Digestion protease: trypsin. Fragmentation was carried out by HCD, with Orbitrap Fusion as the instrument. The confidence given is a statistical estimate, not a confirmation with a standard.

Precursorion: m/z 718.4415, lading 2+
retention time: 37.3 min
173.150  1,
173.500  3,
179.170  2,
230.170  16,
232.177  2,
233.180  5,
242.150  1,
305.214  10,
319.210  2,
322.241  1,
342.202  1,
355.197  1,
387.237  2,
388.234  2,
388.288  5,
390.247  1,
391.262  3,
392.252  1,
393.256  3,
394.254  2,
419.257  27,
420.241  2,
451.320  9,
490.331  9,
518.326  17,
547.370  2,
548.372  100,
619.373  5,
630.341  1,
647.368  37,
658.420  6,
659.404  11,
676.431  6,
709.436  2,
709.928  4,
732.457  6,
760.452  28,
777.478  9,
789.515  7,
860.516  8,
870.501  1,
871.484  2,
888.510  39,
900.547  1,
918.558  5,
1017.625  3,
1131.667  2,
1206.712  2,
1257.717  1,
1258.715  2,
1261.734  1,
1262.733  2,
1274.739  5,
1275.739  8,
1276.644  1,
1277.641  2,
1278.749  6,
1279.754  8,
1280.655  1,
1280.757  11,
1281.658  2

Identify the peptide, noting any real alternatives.
(tmtpro)-NVELQPK(tmtpro), 0.99

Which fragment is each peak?
548.372 y2 | 888.510 b5 | 647.368 b3 | 760.452 b4 | 419.257 b1 | 518.326 b2 | 659.404 y3-NH3 | 305.214 tag ion | 490.331 a2 | 451.320 y1 | 860.516 a5 | 789.515 y4 | 658.420 y3-H2O | 676.431 y3 | 732.457 a4 | 619.373 a3 | 918.558 y5 | 709.928 precursor-NH3(2+) | 391.262 a1 | 1017.625 y6 | 709.436 precursor-H2O(2+) | 871.484 b5-NH3 | 870.501 b5-H2O | 342.202 int(VEL) | 630.341 b3-NH3 | 900.547 y5-H2O | 242.150 int(LQ)

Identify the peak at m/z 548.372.
Identity of m/z 548.372: y2 - the last 2 residues (PK), charge 1+.

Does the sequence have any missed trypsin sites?
No missed sites.

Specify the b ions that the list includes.
b1, b2, b3, b4 and b5.

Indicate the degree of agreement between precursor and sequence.
The calculated m/z comes out at 718.4419, for an error of -0.5 ppm.